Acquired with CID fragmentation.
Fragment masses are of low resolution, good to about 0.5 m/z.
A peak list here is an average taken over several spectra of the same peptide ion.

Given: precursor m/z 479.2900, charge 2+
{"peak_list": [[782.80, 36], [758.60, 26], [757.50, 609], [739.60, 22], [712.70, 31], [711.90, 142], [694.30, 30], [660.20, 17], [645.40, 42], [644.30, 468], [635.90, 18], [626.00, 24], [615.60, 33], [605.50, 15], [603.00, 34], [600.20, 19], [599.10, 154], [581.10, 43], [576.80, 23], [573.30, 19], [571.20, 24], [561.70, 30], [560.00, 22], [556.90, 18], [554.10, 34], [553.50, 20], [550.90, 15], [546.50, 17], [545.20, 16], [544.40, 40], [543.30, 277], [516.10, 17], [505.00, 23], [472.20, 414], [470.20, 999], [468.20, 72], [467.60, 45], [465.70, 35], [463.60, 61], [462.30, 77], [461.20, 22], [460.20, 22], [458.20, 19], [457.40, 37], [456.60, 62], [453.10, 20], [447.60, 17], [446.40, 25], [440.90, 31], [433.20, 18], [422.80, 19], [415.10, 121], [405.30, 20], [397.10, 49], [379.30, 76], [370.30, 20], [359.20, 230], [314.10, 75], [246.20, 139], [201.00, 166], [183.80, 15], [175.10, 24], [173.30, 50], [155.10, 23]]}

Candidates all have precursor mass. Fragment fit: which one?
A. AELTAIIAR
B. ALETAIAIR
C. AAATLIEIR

(A)
b and y ions matched: 13 for A, 8 for B and 1 for C.

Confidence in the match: near certain
Explained peaks:
ion	m/z
y1 +R	175.10
y2 +A	246.20
y3 +I	359.20
y4 +I	472.20
y5 +A	543.30
y6 +T	644.30
y7 +L	757.50
b2 +AE	201.00
b3 +L	314.10
b4 +T	415.10
b6 +AI	599.10
b4-H2O	397.10
b5-H2O	468.20
b7-H2O	694.30
p-H2O^2	470.20
y5+i	544.40
b6+i	600.20
y6+i	645.40
y7+i	758.60